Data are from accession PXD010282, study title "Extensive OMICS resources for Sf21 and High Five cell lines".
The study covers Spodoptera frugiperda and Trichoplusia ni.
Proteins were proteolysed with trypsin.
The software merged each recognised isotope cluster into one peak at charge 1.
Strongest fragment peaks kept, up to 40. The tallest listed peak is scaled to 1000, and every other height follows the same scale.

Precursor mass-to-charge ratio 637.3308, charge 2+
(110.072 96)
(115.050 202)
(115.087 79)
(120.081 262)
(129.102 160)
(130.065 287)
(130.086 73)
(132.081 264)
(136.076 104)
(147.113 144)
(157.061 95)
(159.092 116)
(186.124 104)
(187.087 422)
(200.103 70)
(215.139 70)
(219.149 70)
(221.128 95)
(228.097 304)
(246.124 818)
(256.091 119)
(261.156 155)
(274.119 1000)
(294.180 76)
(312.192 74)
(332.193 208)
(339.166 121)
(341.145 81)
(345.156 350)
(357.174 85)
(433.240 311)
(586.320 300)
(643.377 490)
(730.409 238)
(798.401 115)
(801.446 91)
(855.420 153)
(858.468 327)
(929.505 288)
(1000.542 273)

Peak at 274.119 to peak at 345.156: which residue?
They sit 71.037 apart, and that matches alanine (A) (residue mass 71.037).

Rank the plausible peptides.
SWAAGASPLTAGGK, confident

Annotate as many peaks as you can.
mz,ion
274.119,b2
246.124,a2
643.377,y7
345.156,b3
858.468,y10
433.240,y5
929.505,y11
1000.542,y12
730.409,y8
332.193,y4
115.050,internal GG
129.102,y1-H2O
261.156,y3
147.113,y1
159.092,imm(W)
186.124,y2-H2O
801.446,y9
294.180,internal PLT-H2O
312.192,internal PLT
130.086,y1-NH3
200.103,internal AAG
215.139,internal LT

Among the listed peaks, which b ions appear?
b2 and b3.